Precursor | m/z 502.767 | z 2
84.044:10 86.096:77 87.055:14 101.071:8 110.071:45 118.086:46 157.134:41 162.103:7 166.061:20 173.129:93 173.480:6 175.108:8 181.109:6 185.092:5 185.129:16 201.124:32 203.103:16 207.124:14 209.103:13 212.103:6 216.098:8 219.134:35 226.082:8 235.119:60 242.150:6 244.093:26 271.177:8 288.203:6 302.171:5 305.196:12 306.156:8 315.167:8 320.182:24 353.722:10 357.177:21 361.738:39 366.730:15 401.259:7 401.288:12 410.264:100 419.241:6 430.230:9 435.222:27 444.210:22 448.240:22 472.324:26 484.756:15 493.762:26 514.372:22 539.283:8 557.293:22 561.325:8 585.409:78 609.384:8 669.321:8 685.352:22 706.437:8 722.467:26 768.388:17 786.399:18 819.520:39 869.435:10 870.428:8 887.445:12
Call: SLNELQTTV
Certainty: 99%
Intensity explained: 42%
Bond coverage: 7 of 8
From protein: EMILIN-1 (EMILIN1, Q9Y6C2)
Protein positions: 660-668
Protein's organism: Homo sapiens
Observed mass: 1003.519 Da
Explained peaks: 84.04 is imm E-H2O; 86.10 is imm L/I; 87.06 is imm N; 101.07 is imm Q; 118.09 is y1; 173.13 is a2; 201.12 is b2; 219.13 is y2; 302.17 is y3-H2O; 315.17 is b3; 320.18 is y3; 357.18 is internal LNE; 430.23 is y4-H2O; 444.21 is b4; 448.24 is y4; 493.76 is p-H2O 2+; 539.28 is b5-H2O; 557.29 is b5; 561.33 is y5; 685.35 is b6; 768.39 is b7-H2O; 786.40 is b7; 869.44 is b8-H2O; 870.43 is b8-NH3; 887.45 is b8
Another precursor seems to contribute: ALPHAILRL/2 at m/z 502.33, with 185.13 is b2; 288.20 is y2; 401.29 is y3; 419.24 is b4; 514.37 is y4; 585.41 is y5; 722.47 is y6; 819.52 is y7

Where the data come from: Derived from Homo sapiens. Experimental condition: run type: fraction series; strain: SK-N-MC expressing HLA-A*02:01; material: cells; health: Ewing sarcoma; treatment: interferon gamma; dose: 100 IU/mL; time: 24 h; extract: HLA class I peptides (bb7.2 immunoprecipitation); fraction: 6. These peptides were analyzed without prior protease digestion. The spectra come from Orbitrap Fusion, and fragmentation was by HCD.